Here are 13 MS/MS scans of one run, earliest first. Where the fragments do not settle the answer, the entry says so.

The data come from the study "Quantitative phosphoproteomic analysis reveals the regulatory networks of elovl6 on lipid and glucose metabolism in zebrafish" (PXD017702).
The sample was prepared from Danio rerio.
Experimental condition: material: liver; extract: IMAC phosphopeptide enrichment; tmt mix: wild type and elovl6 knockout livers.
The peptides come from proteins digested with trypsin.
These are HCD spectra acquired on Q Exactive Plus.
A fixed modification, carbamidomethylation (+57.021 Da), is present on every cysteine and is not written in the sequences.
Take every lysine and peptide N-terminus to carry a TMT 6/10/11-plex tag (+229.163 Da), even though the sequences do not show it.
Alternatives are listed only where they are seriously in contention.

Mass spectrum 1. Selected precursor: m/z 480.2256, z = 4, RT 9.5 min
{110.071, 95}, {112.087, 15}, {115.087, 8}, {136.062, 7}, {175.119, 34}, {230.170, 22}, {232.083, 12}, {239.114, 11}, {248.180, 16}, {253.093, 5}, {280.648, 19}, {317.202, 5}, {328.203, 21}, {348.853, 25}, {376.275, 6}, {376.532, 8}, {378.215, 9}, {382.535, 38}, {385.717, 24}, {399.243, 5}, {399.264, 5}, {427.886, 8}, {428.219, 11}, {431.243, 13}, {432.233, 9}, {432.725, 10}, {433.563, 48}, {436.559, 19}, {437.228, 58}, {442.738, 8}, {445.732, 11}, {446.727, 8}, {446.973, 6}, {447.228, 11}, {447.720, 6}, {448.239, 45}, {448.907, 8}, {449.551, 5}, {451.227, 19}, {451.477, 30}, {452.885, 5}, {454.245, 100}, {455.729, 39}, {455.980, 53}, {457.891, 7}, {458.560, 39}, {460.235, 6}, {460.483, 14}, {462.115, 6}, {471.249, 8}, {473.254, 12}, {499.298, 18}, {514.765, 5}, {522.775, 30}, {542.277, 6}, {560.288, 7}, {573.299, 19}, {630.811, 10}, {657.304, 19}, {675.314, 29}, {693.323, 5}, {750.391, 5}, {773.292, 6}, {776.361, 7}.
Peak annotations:
175.119  y1 +R
499.298  y4 +PLN
328.203  y5++ +R
385.717  y6++ +D
454.245  y7++ +H
522.775  y8++ +H
348.853  y8+++
573.299  y9++ +T
382.535  y9+++
630.811  y10++ +D
317.202  b1 +S
773.292  b5
445.732  y7-NH3++
473.254  b3-H3PO4
560.288  b4-H3PO4
675.314  b5-H3PO4
776.361  b6-H3PO4
455.729  precursor-H3PO4++++
239.114  internal TH
253.093  internal HD
110.071  Imm-H
112.087  Imm-R-NH3
230.170  intact tag
455.980  precursor-H3PO4++++ isotope
Candidates:
* SSS(ph)SDTHHDRPLNR | toss-up
* SS(ph)SSDTHHDRPLNR | toss-up
* SSSS(ph)DTHHDRPLNR | long shot
Same sequence; the site is what is uncertain.
Protein match: FERM domain-containing protein 4B isoform X2 (frmd4bb, A0A8M3AV01); Organism: Danio rerio; Measured neutral mass: 1916.873 Da

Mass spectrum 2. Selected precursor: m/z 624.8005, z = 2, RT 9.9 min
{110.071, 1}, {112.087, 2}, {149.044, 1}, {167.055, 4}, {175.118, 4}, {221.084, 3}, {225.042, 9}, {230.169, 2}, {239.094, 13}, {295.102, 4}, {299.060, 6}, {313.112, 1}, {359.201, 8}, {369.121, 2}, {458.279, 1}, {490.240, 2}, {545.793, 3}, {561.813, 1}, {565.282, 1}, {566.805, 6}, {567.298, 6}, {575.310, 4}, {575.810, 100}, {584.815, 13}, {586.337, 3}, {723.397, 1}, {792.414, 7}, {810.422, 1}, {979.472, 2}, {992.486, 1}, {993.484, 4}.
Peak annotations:
175.118  y1 +R
359.201  y3 +PS
458.279  b2 +EV
586.337  b3 +Q
723.397  b4 +H
565.282  y5-H3PO4
792.414  b5-H3PO4
575.810  precursor-H3PO4++
110.071  Imm-H
112.087  Imm-R-NH3
230.169  intact tag
Candidates:
* EVQHS(ph)PSR | very likely
* EVQHSPS(ph)R | long shot
Same sequence; the site is what is uncertain.
Modifications: phosphorylation on S5; Theoretical neutral mass: 1247.5863 Da; Protein match: AT hook-containing transcription factor 1 (ahctf1, A0A8N7T6T7); Organism: Danio rerio; Measured neutral mass: 1247.586 Da; Residues whose order the peaks leave open: E1-V2, P6-S7

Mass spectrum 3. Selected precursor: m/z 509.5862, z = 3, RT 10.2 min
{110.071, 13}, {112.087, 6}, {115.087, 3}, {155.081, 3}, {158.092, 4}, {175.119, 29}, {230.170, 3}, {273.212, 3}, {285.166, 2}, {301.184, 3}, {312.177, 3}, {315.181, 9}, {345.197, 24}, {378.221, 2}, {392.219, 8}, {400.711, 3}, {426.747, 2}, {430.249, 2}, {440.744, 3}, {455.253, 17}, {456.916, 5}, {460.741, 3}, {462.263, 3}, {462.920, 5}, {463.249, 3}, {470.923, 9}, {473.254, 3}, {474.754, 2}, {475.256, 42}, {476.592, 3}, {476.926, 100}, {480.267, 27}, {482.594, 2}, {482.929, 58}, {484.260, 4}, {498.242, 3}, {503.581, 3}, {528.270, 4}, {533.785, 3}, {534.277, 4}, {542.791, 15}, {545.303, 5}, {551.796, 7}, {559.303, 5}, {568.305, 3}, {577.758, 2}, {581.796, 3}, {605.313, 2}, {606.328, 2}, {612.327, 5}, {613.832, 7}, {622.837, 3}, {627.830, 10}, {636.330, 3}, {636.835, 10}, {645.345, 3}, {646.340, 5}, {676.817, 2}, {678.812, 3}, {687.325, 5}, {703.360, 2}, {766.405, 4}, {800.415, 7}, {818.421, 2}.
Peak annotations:
175.119  y1 +R
312.177  y2 +H
480.267  y4 +PA
345.197  b1 +D
473.254  b2 +Q
315.181  b3++ +R
392.219  b5++ +PG
440.744  b6++ +P
676.817  b10++
158.092  y1-NH3
646.340  y6-H3PO4
703.360  y7-H3PO4
800.415  y8-H3PO4
400.711  y8-H3PO4++
542.791  y10-H3PO4++
612.327  b3-NH3
766.405  b5-NH3
475.256  b7-H3PO4++
559.303  b9-H3PO4++
627.830  b10-H3PO4++
476.926  precursor-H3PO4+++
503.581  precursor-H2O+++
155.081  internal PG
285.166  internal QR
110.071  Imm-H
112.087  Imm-R-NH3
230.170  intact tag
Candidates:
* DQRPGPS(ph)PAHR | near certain
Modifications: phosphorylation on S7; Theoretical neutral mass: 1525.7354 Da; Protein match: Ras GTPase-activating protein-binding protein 1 isoform X1 (g3bp1, A0A8M2BKD5); Organism: Danio rerio; Measured neutral mass: 1525.737 Da; Residues whose order the peaks leave open: P4-G5, P8-A9

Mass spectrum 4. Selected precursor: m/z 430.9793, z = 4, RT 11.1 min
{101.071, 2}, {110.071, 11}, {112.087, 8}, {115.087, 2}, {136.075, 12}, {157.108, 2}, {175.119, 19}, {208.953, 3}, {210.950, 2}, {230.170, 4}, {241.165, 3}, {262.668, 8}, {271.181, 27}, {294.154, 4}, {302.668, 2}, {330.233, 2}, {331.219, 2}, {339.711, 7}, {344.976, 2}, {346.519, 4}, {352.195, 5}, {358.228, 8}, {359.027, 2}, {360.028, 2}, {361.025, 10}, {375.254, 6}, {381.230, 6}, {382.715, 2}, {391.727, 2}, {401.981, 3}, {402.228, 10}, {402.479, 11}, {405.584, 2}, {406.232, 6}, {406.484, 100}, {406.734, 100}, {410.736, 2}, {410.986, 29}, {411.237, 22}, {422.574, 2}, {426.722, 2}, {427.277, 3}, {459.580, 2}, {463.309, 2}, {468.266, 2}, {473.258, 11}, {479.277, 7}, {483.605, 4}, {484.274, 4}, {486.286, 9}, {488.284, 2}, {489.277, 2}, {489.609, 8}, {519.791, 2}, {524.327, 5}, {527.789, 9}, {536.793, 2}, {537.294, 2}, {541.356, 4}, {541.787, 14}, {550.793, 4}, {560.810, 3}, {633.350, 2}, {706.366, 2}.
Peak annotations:
175.119  y1 +R
331.219  y2 +R
541.356  y4 +PL
271.181  y4++
339.711  y5++ +H
358.228  b1 +Q
486.286  b2 +Q
706.366  b4 +YG
157.108  y1-H2O
427.277  y3-NH3
524.327  y4-NH3
262.668  y4-NH3++
381.230  y6-H3PO4++
633.350  y10-H3PO4++
473.258  b6-H3PO4++
541.787  b7-H3PO4++
330.233  a1
406.484  precursor-H3PO4++++
426.722  precursor-NH3++++
101.071  Imm-Q
110.071  Imm-H
112.087  Imm-R-NH3
136.075  Imm-Y
230.170  intact tag
406.734  precursor-H3PO4++++ isotope
Candidates:
* QQYGRT(ph)HPLRR | near certain
Modifications: phosphorylation on T6; Theoretical neutral mass: 1719.8885 Da; Protein match: protein-serine/threonine phosphatase (ssh2b, A0A2R8RXU6); Organism: Danio rerio; Measured neutral mass: 1719.888 Da; Residues whose order the peaks leave open: Y3-G4, R5-T6, P8-L9

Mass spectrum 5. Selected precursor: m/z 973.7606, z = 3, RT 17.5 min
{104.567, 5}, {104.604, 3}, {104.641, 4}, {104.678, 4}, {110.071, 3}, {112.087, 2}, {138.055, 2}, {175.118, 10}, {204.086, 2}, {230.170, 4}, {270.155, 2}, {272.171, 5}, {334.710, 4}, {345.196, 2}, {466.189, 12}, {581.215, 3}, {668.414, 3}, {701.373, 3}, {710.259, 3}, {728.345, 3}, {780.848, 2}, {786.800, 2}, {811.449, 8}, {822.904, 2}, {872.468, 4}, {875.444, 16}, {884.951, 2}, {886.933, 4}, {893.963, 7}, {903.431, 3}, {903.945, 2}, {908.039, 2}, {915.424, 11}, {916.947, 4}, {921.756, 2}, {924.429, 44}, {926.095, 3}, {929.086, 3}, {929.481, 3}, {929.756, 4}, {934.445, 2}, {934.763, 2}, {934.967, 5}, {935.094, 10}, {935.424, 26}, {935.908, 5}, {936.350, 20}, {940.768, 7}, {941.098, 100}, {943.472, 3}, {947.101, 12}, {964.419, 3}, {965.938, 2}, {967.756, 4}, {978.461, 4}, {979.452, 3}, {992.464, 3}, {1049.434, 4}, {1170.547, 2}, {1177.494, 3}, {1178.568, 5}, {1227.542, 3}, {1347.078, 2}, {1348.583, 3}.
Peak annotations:
175.118  y1 +R
466.189  y3 +CM
581.215  y4 +D
710.259  y5 +E
936.350  y7 +PE
1049.434  y8 +L
1177.494  y9 +Q
992.464  b18++
1227.542  b22++
668.414  b4-H3PO4
334.710  b4-H3PO4++
822.904  b16-H3PO4++
886.933  b17-H3PO4++
943.472  b18-H3PO4++
941.098  precursor-H3PO4+++
967.756  precursor-H2O+++
112.087  Imm-R-NH3
230.170  intact tag
Candidates:
* RRGS(ph)GSSNSSTGGGGQQLPEEDCMR | toss-up
* RRGSGSSNSS(ph)TGGGGQQLPEEDCMR | long shot
* RRGSGSSNS(ph)STGGGGQQLPEEDCMR | long shot
Same sequence; the site is what is uncertain.
Measured neutral mass: 2918.260 Da

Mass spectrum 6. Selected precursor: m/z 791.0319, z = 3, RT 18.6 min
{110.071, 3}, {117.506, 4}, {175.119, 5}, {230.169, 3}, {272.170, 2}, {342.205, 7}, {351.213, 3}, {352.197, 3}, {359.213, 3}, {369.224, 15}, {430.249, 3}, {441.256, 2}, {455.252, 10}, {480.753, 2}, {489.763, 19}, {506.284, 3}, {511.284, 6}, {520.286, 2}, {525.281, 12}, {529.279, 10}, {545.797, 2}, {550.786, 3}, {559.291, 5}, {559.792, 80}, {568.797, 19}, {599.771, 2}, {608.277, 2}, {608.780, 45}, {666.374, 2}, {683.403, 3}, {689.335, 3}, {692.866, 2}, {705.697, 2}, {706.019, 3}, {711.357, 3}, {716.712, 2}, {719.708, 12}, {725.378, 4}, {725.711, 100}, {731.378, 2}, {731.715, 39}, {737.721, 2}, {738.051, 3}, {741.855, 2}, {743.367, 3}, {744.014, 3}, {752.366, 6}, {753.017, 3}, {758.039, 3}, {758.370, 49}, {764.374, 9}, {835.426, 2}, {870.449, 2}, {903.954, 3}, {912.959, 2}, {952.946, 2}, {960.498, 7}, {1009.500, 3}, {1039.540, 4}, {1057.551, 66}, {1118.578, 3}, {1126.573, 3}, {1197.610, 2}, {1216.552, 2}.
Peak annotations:
175.119  y1 +R
272.170  y2 +P
369.224  y3 +P
506.284  y4 +H
960.498  y9
480.753  y9++
1057.551  y10 +P
529.279  y10++
359.213  b1 +E
430.249  b2 +A
683.403  b4 +PR
342.205  b4++
455.252  b6++ +PE
351.213  y3-H2O
352.197  y3-NH3
1039.540  y10-H2O
1126.573  y11-H3PO4
1197.610  y12-H3PO4
666.374  b4-NH3
489.763  b7-H3PO4++
525.281  b8-H3PO4++
1216.552  b9-H3PO4
608.780  b9-H3PO4++
952.946  b16-H3PO4++
758.370  precursor-H3PO4+++
110.071  Imm-H
230.169  intact tag
Candidates:
* EAPRPES(ph)AS(ph)PPASAQHPPR | near certain
Modifications: phosphorylation on S7 and phosphorylation on S9; Theoretical neutral mass: 2370.0722 Da; Protein match: Serine/arginine-rich splicing factor 5 (srsf5b, Q6DHJ0); Organism: Danio rerio; Measured neutral mass: 2370.074 Da; Residues whose order the peaks leave open: P3-R4, P5-E6, S7-S9, P11-Q15

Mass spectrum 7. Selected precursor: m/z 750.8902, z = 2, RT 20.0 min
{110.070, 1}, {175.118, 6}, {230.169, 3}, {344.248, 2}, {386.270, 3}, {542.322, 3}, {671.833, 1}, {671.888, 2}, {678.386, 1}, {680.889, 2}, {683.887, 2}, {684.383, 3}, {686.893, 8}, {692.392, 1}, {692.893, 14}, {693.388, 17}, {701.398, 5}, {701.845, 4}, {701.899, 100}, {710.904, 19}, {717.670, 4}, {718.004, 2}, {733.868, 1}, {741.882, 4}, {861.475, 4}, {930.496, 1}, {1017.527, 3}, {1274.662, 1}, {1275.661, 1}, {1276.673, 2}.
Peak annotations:
175.118  y1 +R
861.475  y8
386.270  b1 +R
930.496  y9-H3PO4
1017.527  y10-H3PO4
542.322  b3-H3PO4
701.899  precursor-H3PO4++
741.882  precursor-H2O++
230.169  intact tag
Candidates:
* RSS(ph)SASLQSLR | likely
* RS(ph)SSASLQSLR | long shot
Same sequence; the site is what is uncertain.
Measured neutral mass: 1499.766 Da

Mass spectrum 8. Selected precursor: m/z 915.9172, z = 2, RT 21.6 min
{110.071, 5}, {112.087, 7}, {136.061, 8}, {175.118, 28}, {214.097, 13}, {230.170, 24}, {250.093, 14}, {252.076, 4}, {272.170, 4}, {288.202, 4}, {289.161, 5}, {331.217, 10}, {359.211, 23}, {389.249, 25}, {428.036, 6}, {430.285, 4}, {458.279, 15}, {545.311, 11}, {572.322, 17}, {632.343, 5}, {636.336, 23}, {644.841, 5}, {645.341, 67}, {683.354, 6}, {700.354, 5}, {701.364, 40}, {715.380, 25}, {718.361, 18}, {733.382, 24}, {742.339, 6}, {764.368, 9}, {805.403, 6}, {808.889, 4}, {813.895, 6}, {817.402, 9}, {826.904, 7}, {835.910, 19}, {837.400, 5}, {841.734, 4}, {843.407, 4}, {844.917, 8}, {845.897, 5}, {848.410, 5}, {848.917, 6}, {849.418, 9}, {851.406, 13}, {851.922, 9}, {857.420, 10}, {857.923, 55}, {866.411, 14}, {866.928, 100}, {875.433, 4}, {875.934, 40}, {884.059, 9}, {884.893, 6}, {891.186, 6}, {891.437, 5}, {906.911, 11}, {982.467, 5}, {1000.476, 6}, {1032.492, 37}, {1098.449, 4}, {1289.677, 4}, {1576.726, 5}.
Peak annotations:
175.118  y1 +R
288.202  y2 +I
389.249  y3 +T
733.382  y6 +QTD
848.410  y7 +D
1032.492  y9 +PS
359.211  b1 +E
458.279  b2 +V
545.311  b3 +S
632.343  b4 +S
1098.449  b8
701.364  b5-H3PO4
1000.476  b8-H3PO4
331.217  a1
430.285  a2
866.928  precursor-H3PO4++
906.911  precursor-H2O++
112.087  Imm-R-NH3
230.170  intact tag
Candidates:
* EVSSS(ph)PSDQTDTIR | near certain
Modifications: phosphorylation on S5; Theoretical neutral mass: 1829.8247 Da; Protein match: Occludin (si:ch73-61d6.3, A0A8M1PUX9); Organism: Danio rerio; Measured neutral mass: 1829.820 Da; Residues whose order the peaks leave open: P6-S7, Q9-D11

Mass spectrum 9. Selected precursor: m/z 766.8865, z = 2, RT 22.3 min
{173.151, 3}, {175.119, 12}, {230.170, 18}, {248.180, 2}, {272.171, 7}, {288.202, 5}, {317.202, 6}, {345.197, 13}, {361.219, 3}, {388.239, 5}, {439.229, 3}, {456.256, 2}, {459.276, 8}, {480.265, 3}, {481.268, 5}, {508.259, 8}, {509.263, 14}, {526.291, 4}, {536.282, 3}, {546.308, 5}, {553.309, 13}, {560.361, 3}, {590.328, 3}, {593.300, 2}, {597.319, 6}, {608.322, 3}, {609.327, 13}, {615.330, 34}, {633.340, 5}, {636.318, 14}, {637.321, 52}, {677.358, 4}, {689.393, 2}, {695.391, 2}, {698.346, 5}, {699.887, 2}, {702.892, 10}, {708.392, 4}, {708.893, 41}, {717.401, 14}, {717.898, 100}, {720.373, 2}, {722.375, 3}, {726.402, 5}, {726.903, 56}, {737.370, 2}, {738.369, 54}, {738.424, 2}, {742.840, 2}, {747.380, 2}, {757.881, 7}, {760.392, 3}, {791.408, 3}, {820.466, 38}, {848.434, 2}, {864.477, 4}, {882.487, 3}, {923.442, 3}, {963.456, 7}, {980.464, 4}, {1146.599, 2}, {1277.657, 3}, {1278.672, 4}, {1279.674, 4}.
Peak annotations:
175.119  y1 +R
456.256  y4 +PPS
553.309  y5 +P
820.466  y8 +PLG
317.202  b1 +S
388.239  b2 +A
459.276  b3 +A
546.308  b4 +S
923.442  b7 +S(ph)PL
980.464  b8 +G
439.229  y4-NH3
536.282  y5-NH3
593.300  y6-NH3
615.330  b5-H3PO4
882.487  b8-H3PO4
717.898  precursor-H3PO4++
757.881  precursor-H2O++
230.170  intact tag
Candidates:
* SAASS(ph)PLGPPPSR | near certain
Modifications: phosphorylation on S5; Theoretical neutral mass: 1531.7599 Da; Protein match: Dual E2 ubiquitin-conjugating enzyme/E3 ubiquitin-protein ligase BIRC6 isoform X1 (birc6, A0ACD6B748); Organism: Danio rerio; Measured neutral mass: 1531.758 Da; Residues whose order the peaks leave open: P6-L7, P10-S12

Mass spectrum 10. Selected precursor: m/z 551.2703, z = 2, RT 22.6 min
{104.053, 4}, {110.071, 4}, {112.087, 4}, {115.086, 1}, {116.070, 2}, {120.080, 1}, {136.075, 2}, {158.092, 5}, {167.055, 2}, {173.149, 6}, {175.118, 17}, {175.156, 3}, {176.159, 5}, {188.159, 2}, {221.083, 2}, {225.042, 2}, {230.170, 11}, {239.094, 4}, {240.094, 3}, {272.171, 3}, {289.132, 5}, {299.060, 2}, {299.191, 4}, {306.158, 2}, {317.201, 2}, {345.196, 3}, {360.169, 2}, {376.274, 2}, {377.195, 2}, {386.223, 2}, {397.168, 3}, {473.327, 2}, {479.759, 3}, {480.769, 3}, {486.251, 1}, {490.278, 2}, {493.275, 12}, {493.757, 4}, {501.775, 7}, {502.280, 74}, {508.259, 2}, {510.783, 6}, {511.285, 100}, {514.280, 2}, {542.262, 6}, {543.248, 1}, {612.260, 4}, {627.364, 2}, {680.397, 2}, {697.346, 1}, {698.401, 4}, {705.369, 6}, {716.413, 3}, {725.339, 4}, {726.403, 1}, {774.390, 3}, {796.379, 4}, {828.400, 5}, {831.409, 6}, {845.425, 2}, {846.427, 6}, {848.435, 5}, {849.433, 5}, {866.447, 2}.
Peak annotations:
175.118  y1 +R
306.158  y2 +M
377.195  y3 +A
490.278  y4 +L
705.369  y7 +SGA
397.168  b1 +S(ph)
612.260  b4 +SGA
725.339  b5 +L
796.379  b6 +A
158.092  y1-NH3
289.132  y2-NH3
360.169  y3-NH3
386.223  b2-H3PO4
514.280  b4-H3PO4
627.364  b5-H3PO4
698.401  b6-H3PO4
697.346  a5
502.280  precursor-H3PO4++
542.262  precursor-H2O++
104.053  Imm-M
112.087  Imm-R-NH3
230.170  intact tag
Candidates:
* S(ph)SGALAMR | very likely
Modifications: phosphorylation on S1; Theoretical neutral mass: 1100.5252 Da; Protein match: Etoposide-induced protein 2.4 homolog (ei24, Q568A1); Organism: Danio rerio; Measured neutral mass: 1100.526 Da; Residues whose order the peaks leave open: S2-A4

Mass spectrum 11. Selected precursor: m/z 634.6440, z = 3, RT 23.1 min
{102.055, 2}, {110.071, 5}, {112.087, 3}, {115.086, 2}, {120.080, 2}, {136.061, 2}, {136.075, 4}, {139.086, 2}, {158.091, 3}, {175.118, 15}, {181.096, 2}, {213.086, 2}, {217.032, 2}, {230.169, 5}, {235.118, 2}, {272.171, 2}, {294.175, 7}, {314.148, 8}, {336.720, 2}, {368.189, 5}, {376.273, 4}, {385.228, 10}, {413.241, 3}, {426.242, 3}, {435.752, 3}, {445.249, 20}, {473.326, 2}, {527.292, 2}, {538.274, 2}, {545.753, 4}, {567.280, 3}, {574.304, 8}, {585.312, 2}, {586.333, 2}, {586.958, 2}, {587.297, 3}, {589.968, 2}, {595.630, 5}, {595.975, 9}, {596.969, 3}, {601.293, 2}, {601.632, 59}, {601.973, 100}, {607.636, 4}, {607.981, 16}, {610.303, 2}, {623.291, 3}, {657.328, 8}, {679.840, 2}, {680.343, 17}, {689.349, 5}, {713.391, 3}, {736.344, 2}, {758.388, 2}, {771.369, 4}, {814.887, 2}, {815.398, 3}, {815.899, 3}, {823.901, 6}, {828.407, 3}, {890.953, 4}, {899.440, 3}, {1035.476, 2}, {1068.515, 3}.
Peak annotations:
175.118  y1 +R
445.249  y4 +VGN
657.328  y6 +PD
771.369  y7 +N
1035.476  y9 +TY
294.175  b4++
623.291  b9++
158.091  y1-NH3
385.228  b6-H3PO4++
435.752  b7-H3PO4++
574.304  b9-H3PO4++
680.343  b11-H3PO4++
758.388  b13-H3PO4++
601.973  precursor-H3PO4+++
213.086  internal PD
112.087  Imm-R-NH3
136.075  Imm-Y
230.169  intact tag
Candidates:
* GSGRLS(ph)TYNPDVGNR | very likely
Modifications: phosphorylation on S6; Theoretical neutral mass: 1900.8995 Da; Protein match: Myotubularin-related protein 5 isoform X1 (sbf1, A0A2R8PWA9); Organism: Danio rerio; Measured neutral mass: 1900.910 Da; Residues whose order the peaks leave open: G1-R4, L5-S6, T7-Y8, P10-D11, V12-N14

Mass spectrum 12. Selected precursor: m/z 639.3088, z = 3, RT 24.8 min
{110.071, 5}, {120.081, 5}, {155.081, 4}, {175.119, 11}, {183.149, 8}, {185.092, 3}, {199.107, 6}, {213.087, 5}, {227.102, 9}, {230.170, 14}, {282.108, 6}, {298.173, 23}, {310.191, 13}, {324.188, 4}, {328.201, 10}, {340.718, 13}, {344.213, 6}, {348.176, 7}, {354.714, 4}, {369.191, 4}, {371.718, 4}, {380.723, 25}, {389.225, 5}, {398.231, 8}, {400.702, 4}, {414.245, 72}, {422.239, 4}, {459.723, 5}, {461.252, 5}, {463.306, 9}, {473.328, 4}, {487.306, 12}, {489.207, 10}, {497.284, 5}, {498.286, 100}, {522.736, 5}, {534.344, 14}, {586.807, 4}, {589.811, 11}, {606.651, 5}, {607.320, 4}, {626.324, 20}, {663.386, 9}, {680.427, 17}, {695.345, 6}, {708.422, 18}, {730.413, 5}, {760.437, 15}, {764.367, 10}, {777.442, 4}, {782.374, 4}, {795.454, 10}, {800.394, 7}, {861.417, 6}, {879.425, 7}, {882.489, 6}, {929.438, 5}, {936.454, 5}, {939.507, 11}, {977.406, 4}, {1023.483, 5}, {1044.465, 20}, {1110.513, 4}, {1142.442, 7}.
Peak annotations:
175.119  y1 +R
414.245  y4 +PAA
626.324  y6 +PD
977.406  y9 +PSS(ph)
489.207  y9++
344.213  b2 +GG
498.286  b4 +PG
708.422  b6 +PI
795.454  b7 +S
882.489  b8 +S
939.507  b9 +G
695.345  y7-H3PO4
348.176  y7-H3PO4++
782.374  y8-H3PO4
879.425  y9-H3PO4
936.454  y10-H3PO4
1023.483  y11-H3PO4
1110.513  y12-H3PO4
777.442  b7-H2O
680.427  a6
606.651  precursor-H3PO4+++
155.081  internal GP
185.092  internal PS
213.087  internal PD
298.173  internal PIS
230.170  intact tag
Candidates:
* GGPGPISSGPSS(ph)PDPAAR | near certain
Modifications: phosphorylation on S12; Theoretical neutral mass: 1914.9040 Da; Protein match: Uncharacterized protein sorbs2a isoform X1 (sorbs2a, A0AC58JH84); Organism: Danio rerio; Measured neutral mass: 1914.905 Da; Residues whose order the peaks leave open: G1-G2, P3-G4, P5-I6, P10-S12, P13-D14, P15-A17

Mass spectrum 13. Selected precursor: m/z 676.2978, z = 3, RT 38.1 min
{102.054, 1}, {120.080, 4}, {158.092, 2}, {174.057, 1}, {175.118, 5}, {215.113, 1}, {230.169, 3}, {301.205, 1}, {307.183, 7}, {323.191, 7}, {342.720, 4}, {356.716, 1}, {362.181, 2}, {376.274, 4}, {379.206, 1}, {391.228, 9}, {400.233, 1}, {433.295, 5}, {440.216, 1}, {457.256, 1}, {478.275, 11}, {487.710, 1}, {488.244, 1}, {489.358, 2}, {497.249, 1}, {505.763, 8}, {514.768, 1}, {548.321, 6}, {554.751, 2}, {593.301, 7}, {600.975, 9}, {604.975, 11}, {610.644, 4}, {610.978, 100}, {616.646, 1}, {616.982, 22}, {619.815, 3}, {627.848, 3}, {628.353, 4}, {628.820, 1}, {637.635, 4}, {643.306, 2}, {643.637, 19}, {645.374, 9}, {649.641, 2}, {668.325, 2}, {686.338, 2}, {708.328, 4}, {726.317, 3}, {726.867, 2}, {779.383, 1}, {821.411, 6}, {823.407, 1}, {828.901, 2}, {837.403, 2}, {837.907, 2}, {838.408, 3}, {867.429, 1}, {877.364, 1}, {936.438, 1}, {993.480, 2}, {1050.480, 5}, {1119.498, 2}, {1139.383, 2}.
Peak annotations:
175.118  y1 +R
379.206  y3 +FG
478.275  y4 +V
593.301  y5 +D
708.328  y6 +D
821.411  y7 +I
936.438  y8 +D
1050.480  y10 +GG
301.205  b1 +A
158.092  y1-NH3
215.113  y2-NH3
362.181  y3-NH3
1119.498  y11-H3PO4
457.256  b3-H3PO4
307.183  b4-H3PO4++
356.716  b5-H3PO4++
440.216  b6-H3PO4++
554.751  b9-H3PO4++
726.317  b12-H3PO4++
643.637  precursor-H3PO4+++
120.080  Imm-F
230.169  intact tag
Candidates:
* ASS(ph)RVS(ph)GGDIDDVFGR | toss-up
* AS(ph)SRVS(ph)GGDIDDVFGR | toss-up
Same sequence; the site is what is uncertain.
Protein match: Syntaxin-7 (stx7l, A0AC58I6H3); Organism: Danio rerio; Measured neutral mass: 2025.872 Da